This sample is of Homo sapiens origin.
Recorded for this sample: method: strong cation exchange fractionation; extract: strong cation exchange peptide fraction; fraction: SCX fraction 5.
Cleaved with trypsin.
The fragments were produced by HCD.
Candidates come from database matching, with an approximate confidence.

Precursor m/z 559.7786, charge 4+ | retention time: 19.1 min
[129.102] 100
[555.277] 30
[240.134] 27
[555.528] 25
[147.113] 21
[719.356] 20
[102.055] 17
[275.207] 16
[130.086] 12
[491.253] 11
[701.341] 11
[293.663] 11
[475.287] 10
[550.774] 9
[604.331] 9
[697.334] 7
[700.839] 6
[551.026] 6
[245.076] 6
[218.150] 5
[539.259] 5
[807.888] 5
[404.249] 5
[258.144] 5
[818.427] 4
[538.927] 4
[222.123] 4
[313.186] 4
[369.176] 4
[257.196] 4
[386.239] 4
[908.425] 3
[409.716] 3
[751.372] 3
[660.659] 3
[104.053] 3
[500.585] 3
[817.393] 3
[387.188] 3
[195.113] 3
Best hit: EKEKKEEEKMEVDEAEKK
P(correct): 0.99
Monoisotopic mass: 2235.0940 Da
Precursor mass error: -3.9 ppm
Share of listed intensity explained: 86%
Bond coverage: 9 of 17
Organism: Homo sapiens
Neutral mass: 2235.085 Da
Order not fixed by the main ion series: E1-K2, K4-E11
Peak annotations:
129.102  y1-H2O
555.277  precursor-H2O++++
240.134  b2-H2O
555.528  precursor-NH3++++
147.113  y1
719.356  y6
102.055  a1
275.207  y2
130.086  y1-NH3
701.341  y6-H2O
293.663  y5-H2O++
475.287  y4
604.331  y5
697.334  b17+++
700.839  b11-H2O++
245.076  internal DE
807.888  b13-H2O++
404.249  y3
258.144  b2
818.427  y7
313.186  b5-H2O++
369.176  b3-H2O
257.196  y2-H2O
386.239  y3-H2O
908.425  b15-NH3++
409.716  y7++
104.053  imm. M
387.188  b3